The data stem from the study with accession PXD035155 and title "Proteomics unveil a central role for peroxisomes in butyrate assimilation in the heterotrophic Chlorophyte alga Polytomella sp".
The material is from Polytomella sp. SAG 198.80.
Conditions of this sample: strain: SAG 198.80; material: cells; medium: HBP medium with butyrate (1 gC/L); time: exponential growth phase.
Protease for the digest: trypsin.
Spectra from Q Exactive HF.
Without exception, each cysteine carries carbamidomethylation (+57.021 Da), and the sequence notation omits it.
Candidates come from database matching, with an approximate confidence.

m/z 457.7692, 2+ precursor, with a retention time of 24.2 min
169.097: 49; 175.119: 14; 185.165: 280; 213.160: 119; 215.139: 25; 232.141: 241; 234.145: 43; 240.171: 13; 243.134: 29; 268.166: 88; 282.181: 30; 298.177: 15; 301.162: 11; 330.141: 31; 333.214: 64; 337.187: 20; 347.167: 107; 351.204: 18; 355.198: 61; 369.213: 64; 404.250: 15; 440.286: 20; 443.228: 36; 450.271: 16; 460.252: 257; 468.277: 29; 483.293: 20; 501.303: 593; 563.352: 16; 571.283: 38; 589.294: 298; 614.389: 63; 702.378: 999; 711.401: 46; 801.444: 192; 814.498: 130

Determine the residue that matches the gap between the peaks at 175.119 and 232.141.
Taking the difference yields 57.022, in agreement with glycine (G), residue mass 57.021.

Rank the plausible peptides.
IVIELN(deam)GR (confidence 99%)

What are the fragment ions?
175.119: y1 | 232.141: y2 | 347.167: y3 | 460.252: y4 | 589.294: y5 | 702.378: y6 | 801.444: y7 | 213.160: b2 | 330.141: y3-NH3 | 443.228: y4-NH3 | 571.283: y5-H2O | 185.165: a2 | 215.139: int IE-CO | 243.134: int IE